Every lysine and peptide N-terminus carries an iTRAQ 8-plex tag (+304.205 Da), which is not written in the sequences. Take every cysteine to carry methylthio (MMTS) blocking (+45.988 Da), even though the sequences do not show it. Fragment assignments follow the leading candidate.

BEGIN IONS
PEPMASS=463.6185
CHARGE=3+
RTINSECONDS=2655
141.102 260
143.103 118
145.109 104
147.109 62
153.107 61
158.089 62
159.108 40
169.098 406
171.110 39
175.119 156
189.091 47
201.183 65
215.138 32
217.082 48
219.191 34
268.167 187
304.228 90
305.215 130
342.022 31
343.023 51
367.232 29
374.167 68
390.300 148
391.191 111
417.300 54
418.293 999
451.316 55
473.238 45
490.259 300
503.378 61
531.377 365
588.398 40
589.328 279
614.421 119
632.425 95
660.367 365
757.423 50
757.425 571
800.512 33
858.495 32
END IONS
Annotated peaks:
y1	175.12
y3	391.19
y4	490.26
y5	589.33
y6	660.37
y7	757.42
b1	418.29
b2	531.38
b3	632.43
b5	800.51
y1-NH3	158.09
y3-NH3	374.17
y4-NH3	473.24
b3-H2O	614.42
a1	390.30
a2	503.38
int(PA-CO)	141.10
int(PA)	169.10
int(AV)	171.11
int(IT)	215.14
int(SE)	217.08
int(PAVV)	367.23
Putative peptide: LITPAVVSER (confidence 99%)
Modified residues: only the fixed ones | Mass error: -0.4 ppm | Share of listed intensity explained: 70% | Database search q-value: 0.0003

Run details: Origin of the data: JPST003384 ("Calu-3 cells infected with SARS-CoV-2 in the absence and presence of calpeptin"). The sample originates from Homo sapiens. The sample: strain: Calu-3; material: cells. Digestion was done with trypsin. The instrument was TripleTOF 5600.